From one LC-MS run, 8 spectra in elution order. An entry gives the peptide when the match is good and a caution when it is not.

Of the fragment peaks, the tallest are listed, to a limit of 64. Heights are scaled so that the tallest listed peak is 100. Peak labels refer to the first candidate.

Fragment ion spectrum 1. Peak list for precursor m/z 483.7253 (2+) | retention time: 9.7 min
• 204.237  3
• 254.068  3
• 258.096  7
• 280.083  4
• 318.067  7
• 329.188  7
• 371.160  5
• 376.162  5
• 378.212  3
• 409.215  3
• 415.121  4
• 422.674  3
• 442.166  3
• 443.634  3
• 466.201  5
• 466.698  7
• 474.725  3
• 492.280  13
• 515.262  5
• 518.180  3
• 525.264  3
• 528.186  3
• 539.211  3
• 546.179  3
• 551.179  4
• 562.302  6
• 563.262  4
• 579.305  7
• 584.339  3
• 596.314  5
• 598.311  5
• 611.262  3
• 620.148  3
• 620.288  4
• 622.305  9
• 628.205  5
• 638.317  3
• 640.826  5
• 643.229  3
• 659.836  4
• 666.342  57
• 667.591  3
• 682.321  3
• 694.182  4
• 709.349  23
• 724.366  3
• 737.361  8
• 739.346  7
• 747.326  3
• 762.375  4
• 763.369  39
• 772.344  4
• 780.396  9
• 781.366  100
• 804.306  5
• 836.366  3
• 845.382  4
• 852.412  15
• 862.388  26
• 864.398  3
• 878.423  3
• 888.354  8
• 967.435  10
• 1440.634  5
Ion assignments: 474.725 prec-H2O^2, 492.280 y4, 579.305 y5, 666.342 y6, 763.369 y7-H2O, 781.366 y7, 852.412 y8
Match: NADSSFTPK
Conf.: 0.99

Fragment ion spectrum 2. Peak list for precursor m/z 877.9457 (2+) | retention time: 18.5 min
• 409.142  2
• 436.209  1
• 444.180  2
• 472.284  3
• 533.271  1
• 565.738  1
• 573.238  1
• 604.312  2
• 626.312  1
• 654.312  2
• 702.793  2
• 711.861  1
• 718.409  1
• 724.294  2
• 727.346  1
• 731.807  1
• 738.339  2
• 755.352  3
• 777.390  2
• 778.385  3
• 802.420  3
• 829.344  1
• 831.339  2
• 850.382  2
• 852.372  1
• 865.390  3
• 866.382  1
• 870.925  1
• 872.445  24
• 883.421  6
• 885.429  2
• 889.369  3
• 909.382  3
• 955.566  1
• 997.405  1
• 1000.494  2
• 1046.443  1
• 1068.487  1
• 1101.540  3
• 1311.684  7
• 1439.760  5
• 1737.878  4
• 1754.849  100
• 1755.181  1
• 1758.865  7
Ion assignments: 444.180 b4, 472.284 y4, 654.312 b6, 711.861 y13-NH3^2, 738.339 b7-NH3, 755.352 b7, 777.390 y14^2, 866.382 b8-NH3, 872.445 y8, 883.421 b8, 1000.494 y9, 1101.540 y10, 1311.684 y12, 1439.760 y13, 1754.849 prec
Match: SNNQPLTQPSTDPSLR
Conf.: 0.90

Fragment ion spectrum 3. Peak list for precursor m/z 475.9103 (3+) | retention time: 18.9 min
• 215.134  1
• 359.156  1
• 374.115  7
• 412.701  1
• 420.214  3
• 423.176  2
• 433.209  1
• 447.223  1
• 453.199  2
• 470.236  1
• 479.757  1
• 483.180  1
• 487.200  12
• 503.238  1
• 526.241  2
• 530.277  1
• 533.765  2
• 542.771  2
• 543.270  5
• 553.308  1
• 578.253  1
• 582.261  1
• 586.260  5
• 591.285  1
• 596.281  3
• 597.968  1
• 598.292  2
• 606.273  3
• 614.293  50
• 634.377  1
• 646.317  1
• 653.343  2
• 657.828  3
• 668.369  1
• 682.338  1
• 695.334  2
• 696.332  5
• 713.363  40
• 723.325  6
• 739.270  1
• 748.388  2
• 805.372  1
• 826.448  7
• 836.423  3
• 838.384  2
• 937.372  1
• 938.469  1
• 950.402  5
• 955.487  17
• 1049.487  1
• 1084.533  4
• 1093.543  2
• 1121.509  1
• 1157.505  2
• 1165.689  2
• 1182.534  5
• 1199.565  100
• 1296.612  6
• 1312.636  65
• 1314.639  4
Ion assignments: 374.115 int. DEE, 420.214 y4, 470.236 prec-NH3^3, 487.200 int. LDEE, 533.765 y10-H2O^2, 542.771 y10^2, 582.261 b5-H2O, 591.285 y11-H2O^2, 596.281 y6-H2O, 614.293 y6, 696.332 y7-NH3, 713.363 b6, 826.448 y8, 938.469 y9-NH3, 955.487 y9, 1084.533 y10, 1182.534 y11-NH3, 1199.565 y11, 1312.636 y12
Match: ILDEELVHGGTSR
Conf.: 0.99

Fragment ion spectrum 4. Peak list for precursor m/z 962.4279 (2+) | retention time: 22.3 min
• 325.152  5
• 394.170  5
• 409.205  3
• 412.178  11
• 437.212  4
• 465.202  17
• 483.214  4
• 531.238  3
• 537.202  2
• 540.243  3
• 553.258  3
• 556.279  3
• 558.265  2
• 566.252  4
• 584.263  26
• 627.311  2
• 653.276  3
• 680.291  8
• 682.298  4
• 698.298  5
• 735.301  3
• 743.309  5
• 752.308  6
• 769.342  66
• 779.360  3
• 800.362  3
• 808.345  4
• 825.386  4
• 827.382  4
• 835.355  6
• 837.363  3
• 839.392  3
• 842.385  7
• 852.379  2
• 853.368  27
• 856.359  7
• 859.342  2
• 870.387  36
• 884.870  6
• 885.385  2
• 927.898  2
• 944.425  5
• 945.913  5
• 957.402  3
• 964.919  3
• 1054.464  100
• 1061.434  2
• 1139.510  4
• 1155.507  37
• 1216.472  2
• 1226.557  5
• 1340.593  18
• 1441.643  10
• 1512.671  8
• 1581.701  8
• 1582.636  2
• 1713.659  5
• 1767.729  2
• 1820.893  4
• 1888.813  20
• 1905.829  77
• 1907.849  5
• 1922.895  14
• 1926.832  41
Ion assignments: 325.152 b3, 394.170 b4-H2O, 409.205 y3, 412.178 b4, 465.202 b5-H2O, 483.214 b5, 553.258 y5, 566.252 b6-H2O, 584.263 b6, 680.291 b7-H2O, 682.298 y6, 698.298 b7, 752.308 b8-NH3, 769.342 b8, 800.362 y16^2, 852.379 b9-H2O, 853.368 b9-NH3, 856.359 y8, 870.387 b9, 957.402 y9, 1054.464 y10, 1155.507 b12, 1226.557 y12, 1340.593 y13, 1441.643 y14, 1512.671 y15, 1581.701 y16-H2O
Match: (pyro)-QNVSATNATPTSSEGSFDK
Conf.: 0.99

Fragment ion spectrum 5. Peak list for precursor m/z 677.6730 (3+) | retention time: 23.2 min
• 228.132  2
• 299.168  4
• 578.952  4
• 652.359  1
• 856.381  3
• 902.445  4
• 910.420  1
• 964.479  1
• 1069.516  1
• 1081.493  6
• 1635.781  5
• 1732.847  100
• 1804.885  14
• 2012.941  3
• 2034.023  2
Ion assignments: 228.132 b2, 299.168 b3, 856.381 y8, 902.445 y18^2, 1081.493 y10, 1635.781 y16, 1732.847 y17
Match: NLAPPSTLGVPQPSHDSASR
Conf.: 0.90

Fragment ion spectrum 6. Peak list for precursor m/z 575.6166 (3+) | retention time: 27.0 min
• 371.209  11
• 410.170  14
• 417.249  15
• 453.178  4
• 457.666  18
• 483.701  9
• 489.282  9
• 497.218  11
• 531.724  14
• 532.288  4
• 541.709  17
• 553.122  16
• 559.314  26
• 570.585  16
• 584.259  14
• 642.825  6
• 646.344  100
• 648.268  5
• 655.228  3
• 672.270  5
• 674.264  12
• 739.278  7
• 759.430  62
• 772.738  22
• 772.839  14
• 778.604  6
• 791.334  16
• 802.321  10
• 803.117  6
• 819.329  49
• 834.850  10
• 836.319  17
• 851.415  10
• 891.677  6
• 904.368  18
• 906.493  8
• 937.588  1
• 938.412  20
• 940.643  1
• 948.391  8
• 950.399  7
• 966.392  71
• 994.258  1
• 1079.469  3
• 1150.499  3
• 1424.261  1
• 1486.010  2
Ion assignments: 371.209 y7-H2O^2, 646.344 y6, 759.430 y7, 791.334 a7, 819.329 b7, 906.493 y8, 948.391 b8-H2O, 966.392 b8, 1079.469 b9
Match: C(cam)LGWGMNFIDVEGVK
Conf.: 0.60

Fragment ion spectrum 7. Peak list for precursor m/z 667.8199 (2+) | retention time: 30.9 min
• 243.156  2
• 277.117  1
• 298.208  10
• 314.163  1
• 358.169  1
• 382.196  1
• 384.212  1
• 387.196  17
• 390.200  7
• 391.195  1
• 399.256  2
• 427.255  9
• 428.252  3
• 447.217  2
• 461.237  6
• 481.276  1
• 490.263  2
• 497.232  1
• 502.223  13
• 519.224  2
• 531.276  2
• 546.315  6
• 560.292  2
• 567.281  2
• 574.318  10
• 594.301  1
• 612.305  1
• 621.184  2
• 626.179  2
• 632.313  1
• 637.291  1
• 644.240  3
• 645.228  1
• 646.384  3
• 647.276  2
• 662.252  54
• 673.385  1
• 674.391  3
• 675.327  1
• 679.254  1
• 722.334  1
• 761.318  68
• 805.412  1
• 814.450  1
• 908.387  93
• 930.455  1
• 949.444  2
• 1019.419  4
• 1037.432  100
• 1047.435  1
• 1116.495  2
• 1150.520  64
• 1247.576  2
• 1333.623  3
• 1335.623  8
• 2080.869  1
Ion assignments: 277.117 int. EF, 298.208 b3, 387.196 y3, 390.200 int. IEF, 399.256 a4, 427.255 b4, 502.223 y4, 519.224 y8^2, 574.318 b5, 632.313 y10^2, 644.240 y5-H2O, 645.228 y5-NH3, 662.252 y5, 673.385 b6, 761.318 y6, 908.387 y7, 1019.419 y8-H2O, 1037.432 y8, 1150.520 y9
Match: AIIEFVC(cam)DPDR
Conf.: 0.99

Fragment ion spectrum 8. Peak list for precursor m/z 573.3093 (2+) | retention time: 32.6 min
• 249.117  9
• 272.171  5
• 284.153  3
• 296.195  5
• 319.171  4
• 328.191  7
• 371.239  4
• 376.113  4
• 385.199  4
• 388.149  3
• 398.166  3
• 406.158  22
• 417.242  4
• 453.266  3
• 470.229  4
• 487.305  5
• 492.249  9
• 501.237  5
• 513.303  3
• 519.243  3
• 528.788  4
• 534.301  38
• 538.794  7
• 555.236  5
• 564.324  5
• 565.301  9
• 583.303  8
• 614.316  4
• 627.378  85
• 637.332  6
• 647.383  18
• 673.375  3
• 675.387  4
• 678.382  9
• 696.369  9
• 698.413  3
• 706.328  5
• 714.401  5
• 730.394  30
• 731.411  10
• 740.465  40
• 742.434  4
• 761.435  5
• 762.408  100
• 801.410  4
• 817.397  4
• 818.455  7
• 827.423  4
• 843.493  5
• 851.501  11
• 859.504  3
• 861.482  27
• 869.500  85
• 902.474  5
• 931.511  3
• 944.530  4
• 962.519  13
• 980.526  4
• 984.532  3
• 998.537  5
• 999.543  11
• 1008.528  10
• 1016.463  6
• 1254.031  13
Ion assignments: 249.117 a2, 388.149 b3-H2O, 406.158 b3, 417.242 y3, 453.266 int. ELPI, 501.237 b4-H2O, 513.303 y4-NH3, 519.243 b4, 627.378 y5, 740.465 y6, 851.501 y7-H2O, 869.500 y7, 980.526 y8-H2O, 998.537 y8
Match: FEELPIEIR
Conf.: 0.99
Likely co-fragmented peptide: GDLVDLYVPR (2+), giving 272.171 y2, 371.239 y3, 534.301 y4, 647.383 y5, 762.408 y6, 861.482 y7

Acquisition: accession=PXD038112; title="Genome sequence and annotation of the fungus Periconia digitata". Sampled organism(s): Periconia digitata. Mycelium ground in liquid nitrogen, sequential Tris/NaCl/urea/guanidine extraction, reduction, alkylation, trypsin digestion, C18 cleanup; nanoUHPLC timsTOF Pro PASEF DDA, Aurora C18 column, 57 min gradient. Recorded for this sample: strain: Y3 (CNCM I-4278); material: mycelium. Digestion of the proteins employed trypsin. Instrument of acquisition: timsTOF Pro.